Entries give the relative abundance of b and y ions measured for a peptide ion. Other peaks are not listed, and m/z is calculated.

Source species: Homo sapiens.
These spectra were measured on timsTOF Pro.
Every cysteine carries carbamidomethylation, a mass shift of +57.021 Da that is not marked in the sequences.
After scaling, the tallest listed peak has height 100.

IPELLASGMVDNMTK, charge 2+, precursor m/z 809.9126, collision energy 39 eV
m/z 248.160; h 16; assignment y2
m/z 340.187; h 77; assignment b3
m/z 453.271; h 100; assignment b4
m/z 493.244; h 53; assignment y4
m/z 566.355; h 98; assignment b5
m/z 608.271; h 89; assignment y5
m/z 637.392; h 52; assignment b6
m/z 707.339; h 31; assignment y6
m/z 724.424; h 42; assignment b7
m/z 781.445; h 52; assignment b8
m/z 838.380; h 43; assignment y7
m/z 895.401; h 88; assignment y8
m/z 982.433; h 8; assignment y9
m/z 1011.554; h 16; assignment b10
m/z 1053.470; h 76; assignment y10
m/z 1126.581; h 17; assignment b11
m/z 1166.554; h 44; assignment y11
m/z 1505.734; h 16; assignment y14

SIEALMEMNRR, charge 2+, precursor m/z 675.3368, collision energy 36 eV
m/z 201.123; h 73; assignment b2
m/z 330.166; h 100; assignment b3
m/z 331.220; h 38; assignment y2
m/z 401.203; h 28; assignment b4
m/z 445.263; h 30; assignment y3
m/z 514.287; h 59; assignment b5
m/z 576.303; h 8; assignment y4
m/z 645.328; h 8; assignment b6
m/z 705.346; h 65; assignment y5
m/z 774.370; h 8; assignment b7
m/z 836.387; h 21; assignment y6
m/z 949.471; h 44; assignment y7
m/z 1020.508; h 32; assignment y8

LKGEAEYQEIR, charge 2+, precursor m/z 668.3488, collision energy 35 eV
m/z 242.186; h 51; assignment b2
m/z 288.203; h 87; assignment y2
m/z 299.208; h 19; assignment b3
m/z 417.246; h 32; assignment y3
m/z 428.250; h 20; assignment b4
m/z 545.304; h 43; assignment y4
m/z 628.330; h 17; assignment b6
m/z 708.367; h 100; assignment y5
m/z 791.393; h 15; assignment b7
m/z 837.410; h 33; assignment y6
m/z 908.447; h 59; assignment y7
m/z 919.452; h 32; assignment b8
m/z 1037.490; h 28; assignment y8
m/z 1048.495; h 30; assignment b9
m/z 1094.511; h 43; assignment y9